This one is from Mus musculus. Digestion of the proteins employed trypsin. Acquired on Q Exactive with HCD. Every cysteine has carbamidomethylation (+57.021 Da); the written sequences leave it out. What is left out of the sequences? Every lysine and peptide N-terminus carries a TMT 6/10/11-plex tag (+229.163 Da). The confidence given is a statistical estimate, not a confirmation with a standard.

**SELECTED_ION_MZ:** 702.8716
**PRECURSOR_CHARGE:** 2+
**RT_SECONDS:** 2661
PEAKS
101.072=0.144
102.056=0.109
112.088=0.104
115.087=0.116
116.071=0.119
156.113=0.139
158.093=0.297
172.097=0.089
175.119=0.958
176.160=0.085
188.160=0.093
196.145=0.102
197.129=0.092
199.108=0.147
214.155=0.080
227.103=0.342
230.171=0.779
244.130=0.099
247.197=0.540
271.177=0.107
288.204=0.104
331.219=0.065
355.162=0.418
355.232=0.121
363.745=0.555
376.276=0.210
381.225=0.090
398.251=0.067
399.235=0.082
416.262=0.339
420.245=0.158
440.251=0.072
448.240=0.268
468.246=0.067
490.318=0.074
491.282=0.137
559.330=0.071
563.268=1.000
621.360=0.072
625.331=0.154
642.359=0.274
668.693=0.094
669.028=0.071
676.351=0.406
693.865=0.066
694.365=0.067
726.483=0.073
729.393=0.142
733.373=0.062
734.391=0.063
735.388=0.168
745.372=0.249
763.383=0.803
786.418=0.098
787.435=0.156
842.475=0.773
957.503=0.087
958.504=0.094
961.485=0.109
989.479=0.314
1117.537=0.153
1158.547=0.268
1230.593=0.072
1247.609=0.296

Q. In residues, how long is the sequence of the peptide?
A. 9 residues long.

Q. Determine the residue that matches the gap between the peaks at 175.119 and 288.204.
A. gap=113.085; residue=leucine or isoleucine (L/I); residue mass=113.084

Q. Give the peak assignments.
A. 175.119 y1; 288.204 y2; 416.262 y3; 642.359 y5; 729.393 y6; 842.475 y7; 957.503 y8; 448.240 b1; 563.268 b2; 676.351 b3; 763.383 b4; 989.479 b6; 1117.537 b7; 158.093 y1-NH3; 271.177 y2-NH3; 398.251 y3-H2O; 399.235 y3-NH3; 625.331 y5-NH3; 745.372 b4-H2O; 420.245 a1; 735.388 a4; 961.485 a6; 693.865 p-H2O(2+); 199.108 internal-PE-CO; 227.103 internal-PE; 355.162 internal-PEQ; 468.246 internal-PEQI; 101.072 imm. Q; 102.056 imm. E; 112.088 imm. R-NH3; 230.171 intact tag; 694.365 p-H2O(2+) M+1; 958.504 y8 M+1

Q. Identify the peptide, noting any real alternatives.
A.
  W[Dioxidation]DLSPEQIR, probability 90%

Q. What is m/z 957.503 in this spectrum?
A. Peak at m/z 957.503, assigned y8: the last 8 residues (DLSPEQIR), charge 1+.

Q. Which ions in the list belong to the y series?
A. y1, y2, y3, y5, y6, y7 and y8.